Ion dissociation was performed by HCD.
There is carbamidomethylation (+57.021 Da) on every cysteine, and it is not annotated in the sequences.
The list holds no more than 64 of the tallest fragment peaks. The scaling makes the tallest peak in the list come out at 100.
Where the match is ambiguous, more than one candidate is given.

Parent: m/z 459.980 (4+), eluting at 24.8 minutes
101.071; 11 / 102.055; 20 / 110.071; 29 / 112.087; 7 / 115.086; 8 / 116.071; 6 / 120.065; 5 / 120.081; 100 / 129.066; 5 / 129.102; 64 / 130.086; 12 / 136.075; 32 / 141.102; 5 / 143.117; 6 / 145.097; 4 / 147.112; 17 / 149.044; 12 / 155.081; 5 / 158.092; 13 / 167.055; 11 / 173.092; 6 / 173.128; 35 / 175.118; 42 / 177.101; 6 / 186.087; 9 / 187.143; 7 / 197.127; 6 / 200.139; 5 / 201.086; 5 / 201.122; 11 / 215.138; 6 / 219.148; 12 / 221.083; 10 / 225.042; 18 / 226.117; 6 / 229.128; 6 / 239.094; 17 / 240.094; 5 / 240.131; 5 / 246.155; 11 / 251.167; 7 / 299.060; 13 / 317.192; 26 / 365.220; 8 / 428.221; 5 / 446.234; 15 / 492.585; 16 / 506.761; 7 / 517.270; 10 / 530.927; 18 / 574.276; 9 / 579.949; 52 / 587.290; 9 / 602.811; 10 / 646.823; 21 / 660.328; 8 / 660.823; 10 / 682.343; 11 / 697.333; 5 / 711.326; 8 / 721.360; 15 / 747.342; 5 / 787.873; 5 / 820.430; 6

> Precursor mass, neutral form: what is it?
Mass (neutral) 1835.891 Da, computed as (m/z − 1.00728) × 4.

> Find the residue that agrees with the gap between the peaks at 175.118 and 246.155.
The gap comes to 71.037. The residue that fits is alanine (A), residue mass 71.037.

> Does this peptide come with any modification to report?
No, there is none to report.

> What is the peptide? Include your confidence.
VFDRDNNRVGFAEAAR
How sure: 90%

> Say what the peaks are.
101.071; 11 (?) / 102.055; 20 (immonium E) / 110.071; 29 (?) / 112.087; 7 (immonium R-NH3) / 115.086; 8 (?) / 116.071; 6 (?) / 120.065; 5 (?) / 120.081; 100 (immonium F) / 129.066; 5 (?) / 129.102; 64 (?) / 130.086; 12 (?) / 136.075; 32 (?) / 141.102; 5 (?) / 143.117; 6 (?) / 145.097; 4 (?) / 147.112; 17 (?) / 149.044; 12 (?) / 155.081; 5 (?) / 158.092; 13 (y1-NH3) / 167.055; 11 (?) / 173.092; 6 (internal-AE-CO) / 173.128; 35 (?) / 175.118; 42 (y1) / 177.101; 6 (?) / 186.087; 9 (?) / 187.143; 7 (?) / 197.127; 6 (?) / 200.139; 5 (?) / 201.086; 5 (internal-AE) / 201.122; 11 (?) / 215.138; 6 (?) / 219.148; 12 (a2) / 221.083; 10 (?) / 225.042; 18 (?) / 226.117; 6 (?) / 229.128; 6 (y2-NH3) / 239.094; 17 (?) / 240.094; 5 (?) / 240.131; 5 (?) / 246.155; 11 (y2) / 251.167; 7 (?) / 299.060; 13 (?) / 317.192; 26 (y3) / 365.220; 8 (?) / 428.221; 5 (y4-H2O) / 446.234; 15 (y4) / 492.585; 16 (y13+++) / 506.761; 7 (?) / 517.270; 10 (y5) / 530.927; 18 (y14+++) / 574.276; 9 (?) / 579.949; 52 (y15+++) / 587.290; 9 (b10++) / 602.811; 10 (y11++) / 646.823; 21 (?) / 660.328; 8 (y12++) / 660.823; 10 (b11++) / 682.343; 11 (?) / 697.333; 5 (?) / 711.326; 8 (?) / 721.360; 15 (y7) / 747.342; 5 (b6) / 787.873; 5 (b14-NH3++) / 820.430; 6 (y8)